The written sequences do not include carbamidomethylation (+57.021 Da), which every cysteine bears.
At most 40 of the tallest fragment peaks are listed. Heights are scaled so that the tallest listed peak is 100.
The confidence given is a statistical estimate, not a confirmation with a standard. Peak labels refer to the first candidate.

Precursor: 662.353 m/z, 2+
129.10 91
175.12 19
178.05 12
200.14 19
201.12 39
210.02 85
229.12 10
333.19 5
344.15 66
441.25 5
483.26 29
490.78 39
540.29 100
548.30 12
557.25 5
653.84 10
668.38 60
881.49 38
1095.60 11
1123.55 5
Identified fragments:
ion	m/z
y1 +R	175.12
y5	483.26
y6 +G	540.29
y7 +K	668.38
y9 +NV	881.49
y9++	441.25
y10++ +V	490.78
y11 +D	1095.60
y11++	548.30
b2 +N[Deamidated]L	229.12
b3 +D	344.15
b5 +VN	557.25
a2	201.12
prec-NH3++	653.84
ID: N[Deamidated]LDVNVKGPGPGR, confident, 98%
Molecular formula: C56H94N18O19; Calculated mass: 1322.6943 Da; Matched intensity: 67%; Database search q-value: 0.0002; Taxon: Pseudomonas putida; Measured neutral mass: 1322.691 Da

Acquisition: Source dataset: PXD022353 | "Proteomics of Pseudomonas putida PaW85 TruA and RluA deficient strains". The sample is from Pseudomonas putida KT2440. Sample conditions: strain: PaW85 (KT2440 isogenic); material: whole cells; genotype: rluA deletion; medium: M9 glucose + casamino acids; time: mid-log phase. Proteins were subjected to digestion with trypsin. Mass spectrometer used: LTQ Orbitrap XL.